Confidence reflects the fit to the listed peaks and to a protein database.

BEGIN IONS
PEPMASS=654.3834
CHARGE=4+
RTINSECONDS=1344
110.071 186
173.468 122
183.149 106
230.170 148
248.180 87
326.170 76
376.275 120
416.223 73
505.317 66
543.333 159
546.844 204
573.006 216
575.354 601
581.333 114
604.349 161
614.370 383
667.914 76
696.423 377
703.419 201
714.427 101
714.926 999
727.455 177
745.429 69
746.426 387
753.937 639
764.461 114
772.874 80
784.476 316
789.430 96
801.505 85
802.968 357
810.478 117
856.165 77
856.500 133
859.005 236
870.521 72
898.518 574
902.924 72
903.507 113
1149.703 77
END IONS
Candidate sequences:
* (+229.16)-VVDALGNPID(+57.02)GK(+229.16)GPINYK(+229.16) | 35%
Observed mass: 2613.504 Da
Annotated peaks: cleaved tag = 230.17 | y1 = 376.28 | b3 = 543.33 | y11(3+) = 573.01 | b4 = 614.37 | y8(2+) = 667.91 | b5 = 727.46 | y9-NH3(2+) = 745.43 | y9(2+) = 753.94 | b6 = 784.48 | y10(2+) = 810.48 | y11(2+) = 859.01 | a7 = 870.52 | b7 = 898.52 | y6-NH3 = 903.51

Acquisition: organism=Thermochaetoides thermophila. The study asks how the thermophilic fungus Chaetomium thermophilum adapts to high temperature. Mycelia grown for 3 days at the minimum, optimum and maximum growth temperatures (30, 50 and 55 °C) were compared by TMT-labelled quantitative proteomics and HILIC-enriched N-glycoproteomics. Experimental condition: strain: CGMCC 3.17990; material: mycelium; medium: CCM medium; time: 3 days growth; temperature: 30, 50 and 55 °C mixed in one TMT set; fraction: 17. The proteins underwent trypsin digestion. Acquisition: HCD on Q Exactive Plus.